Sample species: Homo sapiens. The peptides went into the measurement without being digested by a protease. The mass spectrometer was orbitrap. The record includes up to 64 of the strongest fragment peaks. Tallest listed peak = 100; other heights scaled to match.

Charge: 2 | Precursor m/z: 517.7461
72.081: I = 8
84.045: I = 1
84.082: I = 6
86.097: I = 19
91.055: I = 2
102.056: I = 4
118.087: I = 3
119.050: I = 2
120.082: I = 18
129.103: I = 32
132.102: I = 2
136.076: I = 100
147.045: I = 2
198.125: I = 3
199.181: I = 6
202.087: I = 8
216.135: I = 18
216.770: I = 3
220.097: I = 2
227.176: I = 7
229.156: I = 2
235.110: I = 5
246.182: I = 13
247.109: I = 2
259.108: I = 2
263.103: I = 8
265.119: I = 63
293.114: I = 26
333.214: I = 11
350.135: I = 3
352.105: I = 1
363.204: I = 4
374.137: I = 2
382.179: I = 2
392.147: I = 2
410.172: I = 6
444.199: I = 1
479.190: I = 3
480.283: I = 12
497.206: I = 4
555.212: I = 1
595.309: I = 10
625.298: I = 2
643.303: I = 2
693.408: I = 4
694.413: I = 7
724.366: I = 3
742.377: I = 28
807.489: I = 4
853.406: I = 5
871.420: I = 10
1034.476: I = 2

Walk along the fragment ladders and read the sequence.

The precursor ion at m/z 517.7461 carries charge 2+, so its neutral mass is 1033.478 Da.

y ions read from the C-terminal end; the starting point is water plus a proton (19.018):
y1 118.087: +99.069 = V
y2 246.182: +128.095 = K
y3 333.214: +87.032 = S
y4 480.283: +147.069 = F
y5 595.309: +115.026 = D
y6 742.377: +147.068 = F
y7 871.420: +129.043 = E
The last y ion falls 163.06 short of MH+, which corresponds to Y

b ladder as read from the N-terminus, with a proton (1.007) as the base:
b2 293.114: +292.107 = possibly E + Y
b4 555.212: +262.098 = possibly D + F, or M + M

The match is the peptide YEFDFSKV. Its calculated mass is 1033.476 Da.

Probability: 99%
Labelled peaks:
- immonium V, 72.081
- immonium E-H2O, 84.045
- immonium K-NH3, 84.082
- immonium E, 102.056
- y1, 118.087
- immonium F, 120.082
- immonium Y, 136.076
- internal SK-H2O, 198.125
- internal SK, 216.135
- y2-NH3, 229.156
- internal FS, 235.110
- y2, 246.182
- internal FD, 263.103
- a2, 265.119
- b2, 293.114
- y3, 333.214
- internal DFS, 350.135
- internal FSK, 363.204
- internal EFD-H2O, 374.137
- internal EFD, 392.147
- internal FDF, 410.172
- y4, 480.283
- internal FDFS, 497.206
- b4, 555.212
- y5, 595.309
- y6-H2O, 724.366
- y6, 742.377
- y7-H2O, 853.406
- y7, 871.420